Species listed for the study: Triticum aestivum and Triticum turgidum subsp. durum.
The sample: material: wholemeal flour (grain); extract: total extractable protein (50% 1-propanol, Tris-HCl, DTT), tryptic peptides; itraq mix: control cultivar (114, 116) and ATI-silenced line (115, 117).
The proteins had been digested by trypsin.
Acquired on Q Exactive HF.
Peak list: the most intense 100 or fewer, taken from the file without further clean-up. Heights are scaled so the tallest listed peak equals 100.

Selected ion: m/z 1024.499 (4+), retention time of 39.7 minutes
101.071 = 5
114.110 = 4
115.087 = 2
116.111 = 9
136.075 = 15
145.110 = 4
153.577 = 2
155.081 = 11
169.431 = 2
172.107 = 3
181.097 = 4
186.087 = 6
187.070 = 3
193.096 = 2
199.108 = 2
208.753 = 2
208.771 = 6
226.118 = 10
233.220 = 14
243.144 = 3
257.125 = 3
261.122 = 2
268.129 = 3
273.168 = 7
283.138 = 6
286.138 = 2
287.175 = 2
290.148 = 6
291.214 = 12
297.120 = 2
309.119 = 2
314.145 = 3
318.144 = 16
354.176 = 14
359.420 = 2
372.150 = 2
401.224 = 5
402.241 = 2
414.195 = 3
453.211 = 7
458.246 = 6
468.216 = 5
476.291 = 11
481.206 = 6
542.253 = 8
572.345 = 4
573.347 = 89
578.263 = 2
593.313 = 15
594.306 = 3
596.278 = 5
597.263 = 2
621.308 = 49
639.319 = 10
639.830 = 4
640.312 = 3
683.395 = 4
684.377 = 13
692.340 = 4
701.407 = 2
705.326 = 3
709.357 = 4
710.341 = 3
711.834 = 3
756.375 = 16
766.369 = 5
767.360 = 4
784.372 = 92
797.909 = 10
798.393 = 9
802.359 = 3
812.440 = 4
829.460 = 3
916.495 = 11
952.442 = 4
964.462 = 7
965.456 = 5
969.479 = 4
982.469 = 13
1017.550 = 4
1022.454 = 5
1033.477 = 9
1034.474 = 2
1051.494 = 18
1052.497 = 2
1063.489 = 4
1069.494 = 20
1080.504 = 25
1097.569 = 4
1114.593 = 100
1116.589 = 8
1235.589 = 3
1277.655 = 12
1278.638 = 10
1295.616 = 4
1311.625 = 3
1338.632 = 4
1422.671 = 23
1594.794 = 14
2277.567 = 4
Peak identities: 291.214 y1+, 476.291 y3+, 573.347 y4+, 287.175 y4++, 701.407 y5+, 829.460 y6+, 916.495 y7+, 1017.550 y8+, 1114.593 y9+, 1277.655 y10+, 1594.794 y13+, 797.909 y13++, 273.168 b1+, 401.224 b2+, 458.246 b3+, 621.308 b4+, 784.372 b5+, 982.469 b7+, 1069.494 b8+, 1422.671 b11+, 402.241 y2-NH3+, 684.377 y5-NH3+, 812.440 y6-NH3+, 1097.569 y9-NH3+, 766.369 b5-H2O+, 964.462 b7-H2O+, 1051.494 b8-H2O+, 593.313 a4+, 756.375 a5+, 155.081 int(PG), 181.097 int(PT-H2O), 186.087 int(QG), 199.108 int(PT), 226.118 int(PQ), 257.125 int(QQ), 261.122 int(YP), 268.129 int(PTS-H2O), 283.138 int(QPG), 286.138 int(PTS), 314.145 int(QGQ), 318.144 int(PGY), 354.176 int(PQQ), 414.195 int(TSPQ), 468.216 int(PGQGQ), 481.206 int(GYYP), 542.253 int(PTSQQ), 578.263 int(PGYYP), 596.278 int(PGQGQQ), 101.071 imm Q, 136.075 imm Y, 145.110 whole tag, 114.110 reporter, 116.111 reporter, 1052.497 b8-H2O+ isotope
Proposed sequence: [iTRAQ4plex]-QQGYYPTSPQQPGQGQQLGQGQPGYYPTSQQPGQK[iTRAQ4plex]
Estimated confidence: 0.99
Alternatives: none
Modified residues: an iTRAQ 4-plex tag on the N-terminus and an iTRAQ 4-plex tag on K35
Calculated monoisotopic mass: 4093.9762 Da
Backbone bonds with an ion: 18 of 34
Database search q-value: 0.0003
Neutral mass: 4093.967 Da
Stretches of unproven order: P6-T7, P9-Q11, P12-Q22, P23-Y25, G33-Q34